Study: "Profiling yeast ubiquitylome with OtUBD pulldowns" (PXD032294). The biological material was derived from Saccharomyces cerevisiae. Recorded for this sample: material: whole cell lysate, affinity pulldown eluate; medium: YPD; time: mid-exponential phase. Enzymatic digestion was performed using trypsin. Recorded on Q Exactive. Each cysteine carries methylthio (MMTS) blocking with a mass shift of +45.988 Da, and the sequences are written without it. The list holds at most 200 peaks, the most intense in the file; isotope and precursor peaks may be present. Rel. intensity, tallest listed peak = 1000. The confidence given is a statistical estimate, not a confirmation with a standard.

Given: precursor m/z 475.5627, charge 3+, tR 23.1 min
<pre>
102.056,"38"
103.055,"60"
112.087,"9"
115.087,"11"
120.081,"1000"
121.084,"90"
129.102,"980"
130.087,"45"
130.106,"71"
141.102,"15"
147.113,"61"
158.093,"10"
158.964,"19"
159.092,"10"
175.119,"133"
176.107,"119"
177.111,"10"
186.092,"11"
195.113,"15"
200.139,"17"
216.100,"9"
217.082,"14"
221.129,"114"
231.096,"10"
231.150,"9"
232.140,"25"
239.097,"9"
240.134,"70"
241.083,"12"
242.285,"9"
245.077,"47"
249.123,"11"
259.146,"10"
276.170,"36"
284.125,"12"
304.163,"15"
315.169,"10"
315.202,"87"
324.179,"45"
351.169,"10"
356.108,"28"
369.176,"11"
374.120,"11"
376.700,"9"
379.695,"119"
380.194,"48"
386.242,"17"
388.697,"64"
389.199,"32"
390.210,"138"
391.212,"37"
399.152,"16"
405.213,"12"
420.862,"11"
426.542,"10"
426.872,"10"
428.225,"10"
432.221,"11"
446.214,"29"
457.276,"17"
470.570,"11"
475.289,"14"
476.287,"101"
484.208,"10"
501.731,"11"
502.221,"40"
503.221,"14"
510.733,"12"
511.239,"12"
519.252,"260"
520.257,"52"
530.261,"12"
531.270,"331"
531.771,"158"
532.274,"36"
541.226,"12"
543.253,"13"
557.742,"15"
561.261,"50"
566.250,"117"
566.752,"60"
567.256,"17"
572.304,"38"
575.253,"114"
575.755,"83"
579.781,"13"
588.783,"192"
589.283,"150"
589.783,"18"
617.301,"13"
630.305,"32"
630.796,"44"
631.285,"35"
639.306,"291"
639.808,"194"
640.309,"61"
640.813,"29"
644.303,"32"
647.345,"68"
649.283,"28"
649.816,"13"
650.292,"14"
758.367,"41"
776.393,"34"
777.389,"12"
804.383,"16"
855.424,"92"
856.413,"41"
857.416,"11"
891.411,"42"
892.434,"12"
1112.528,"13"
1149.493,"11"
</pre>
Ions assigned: 175.119 [y_1 +R], 390.210 [y_3 +SQ], 519.252 [y_4 +E], 647.345 [y_5 +K], 324.179 [y_5^2+], 776.393 [y_6 +E], 388.697 [y_6^2+], 891.411 [y_7 +D], 446.214 [y_7^2+], 510.733 [y_8^2+ +E], 1149.493 [y_9 +E], 575.253 [y_9^2+], 639.306 [y_10^2+ +K], 276.170 [b_2 +FK], 405.213 [b_3 +E], 649.283 [b_5 +ED], 158.093 [y_1-17], 502.221 [y_4-17], 315.169 [y_5-18^2+], 379.695 [y_6-18^2+], 501.731 [y_8-18^2+], 566.250 [y_9-18^2+], 630.305 [y_10-18^2+], 630.796 [y_10-17^2+], 259.146 [b_2-17], 217.082 [int ES], 245.077 [int ED], 356.108 [int EED-18], 374.120 [int EED], 102.056 [imm(E)], 112.087 [imm(R-17)], 120.081 [imm(F)], 121.084 [imm(F) iso1], 380.194 [y_6-18^2+ iso1], 389.199 [y_6^2+ iso1], 391.212 [y_3 iso1], 503.221 [y_4-17 iso1], 511.239 [y_8^2+ iso1], 520.257 [y_4 iso1], 566.752 [y_9-18^2+ iso1], 567.256 [y_9-18^2+ iso2], 575.755 [y_9^2+ iso1], 639.808 [y_10^2+ iso1], 640.309 [y_10^2+ iso2], 640.813 [y_10^2+ iso3], 650.292 [b_5 iso1], 777.389 [y_6 iso1]
Plausible peptides:
1. FKEEDEKESQR - good
Modified residues: none
Monoisotopic mass: 1423.6579 Da
Precursor mass error: +5.8 ppm
Matched intensity: 51%
Cleavages seen: 9 of 10
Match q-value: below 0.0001
Precursor neutral mass: 1423.666 Da